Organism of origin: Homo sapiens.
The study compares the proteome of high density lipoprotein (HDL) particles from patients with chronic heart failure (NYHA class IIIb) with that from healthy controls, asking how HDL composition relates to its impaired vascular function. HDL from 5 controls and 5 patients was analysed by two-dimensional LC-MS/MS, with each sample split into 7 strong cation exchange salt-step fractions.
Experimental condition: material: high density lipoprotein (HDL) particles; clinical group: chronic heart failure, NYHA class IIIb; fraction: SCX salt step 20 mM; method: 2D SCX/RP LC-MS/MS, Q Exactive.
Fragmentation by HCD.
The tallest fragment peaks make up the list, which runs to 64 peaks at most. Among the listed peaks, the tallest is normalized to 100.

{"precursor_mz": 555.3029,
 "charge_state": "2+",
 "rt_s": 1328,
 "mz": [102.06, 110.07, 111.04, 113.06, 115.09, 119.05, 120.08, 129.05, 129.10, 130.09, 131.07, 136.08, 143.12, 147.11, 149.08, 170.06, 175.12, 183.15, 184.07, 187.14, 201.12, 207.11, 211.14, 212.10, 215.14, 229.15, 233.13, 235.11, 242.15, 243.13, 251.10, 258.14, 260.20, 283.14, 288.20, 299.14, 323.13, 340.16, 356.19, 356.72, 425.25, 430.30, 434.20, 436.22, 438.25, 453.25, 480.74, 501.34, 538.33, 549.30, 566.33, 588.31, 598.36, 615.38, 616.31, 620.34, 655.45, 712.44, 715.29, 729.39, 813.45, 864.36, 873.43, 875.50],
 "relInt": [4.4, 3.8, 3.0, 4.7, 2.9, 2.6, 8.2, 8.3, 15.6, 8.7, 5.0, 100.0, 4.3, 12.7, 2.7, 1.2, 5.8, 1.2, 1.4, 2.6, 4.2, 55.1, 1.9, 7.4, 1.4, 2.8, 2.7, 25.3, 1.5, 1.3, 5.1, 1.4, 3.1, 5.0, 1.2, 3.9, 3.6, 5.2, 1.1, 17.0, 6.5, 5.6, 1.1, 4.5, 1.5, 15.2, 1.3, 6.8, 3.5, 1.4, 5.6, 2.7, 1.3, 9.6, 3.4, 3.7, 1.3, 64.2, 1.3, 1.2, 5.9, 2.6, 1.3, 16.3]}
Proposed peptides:
  AYYPNAGLIK, probability 99%
PTMs: none; Monoisotopic mass: 1108.5917 Da; Backbone bonds with an ion: 7 of 9; Protein: Apolipoprotein(a) (LPA, P08519); Residues: 977-986; Order not shown by the fragments: A1-Y2, G7-L8
Peak assignments: y1-H2O at 129.10 | y1-NH3 at 130.09 | imm Y at 136.08 | y1 at 147.11 | a2 at 207.11 | internal PN at 212.10 | b2 at 235.11 | internal AGL at 242.15 | y2 at 260.20 | internal PNA at 283.14 | internal PNAG at 340.16 | internal NAGL at 356.19 | y7++ at 356.72 | y4 at 430.30 | y8++ at 438.25 | internal PNAGL at 453.25 | y5 at 501.34 | internal PNAGLI at 566.33 | y6-NH3 at 598.36 | y6 at 615.38 | y7 at 712.44 | y8 at 875.50